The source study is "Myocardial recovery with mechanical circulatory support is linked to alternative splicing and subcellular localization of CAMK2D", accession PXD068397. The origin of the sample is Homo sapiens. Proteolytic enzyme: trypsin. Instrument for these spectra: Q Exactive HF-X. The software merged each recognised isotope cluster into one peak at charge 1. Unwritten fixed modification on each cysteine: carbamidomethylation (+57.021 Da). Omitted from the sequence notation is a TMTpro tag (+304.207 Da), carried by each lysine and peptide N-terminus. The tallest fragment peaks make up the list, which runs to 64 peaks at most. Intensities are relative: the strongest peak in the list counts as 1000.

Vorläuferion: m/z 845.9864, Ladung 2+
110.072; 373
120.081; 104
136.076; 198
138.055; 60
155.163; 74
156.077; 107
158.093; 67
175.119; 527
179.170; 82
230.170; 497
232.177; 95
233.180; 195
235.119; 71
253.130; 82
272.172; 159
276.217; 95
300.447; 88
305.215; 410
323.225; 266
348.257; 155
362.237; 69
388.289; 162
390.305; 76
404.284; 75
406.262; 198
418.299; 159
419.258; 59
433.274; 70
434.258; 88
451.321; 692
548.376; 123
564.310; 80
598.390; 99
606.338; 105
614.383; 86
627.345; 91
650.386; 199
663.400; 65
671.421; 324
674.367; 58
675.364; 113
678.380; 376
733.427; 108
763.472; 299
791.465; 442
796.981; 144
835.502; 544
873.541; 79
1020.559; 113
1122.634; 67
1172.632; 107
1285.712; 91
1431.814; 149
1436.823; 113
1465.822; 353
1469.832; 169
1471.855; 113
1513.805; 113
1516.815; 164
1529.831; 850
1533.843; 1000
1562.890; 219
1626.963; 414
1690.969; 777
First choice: TISGEIDVNVIAR
Probability: 0.80
Neutral mass: 1689.958 Da
Fragment ions: y1-NH3 = 158.093 | y1 = 175.119 | tag ion = 305.215 | b1 = 406.262 | b4 = 663.400 | y6 = 671.421 | b7 = 1020.559 | y11 = 1172.632 | y12 = 1285.712 | parent = 1690.969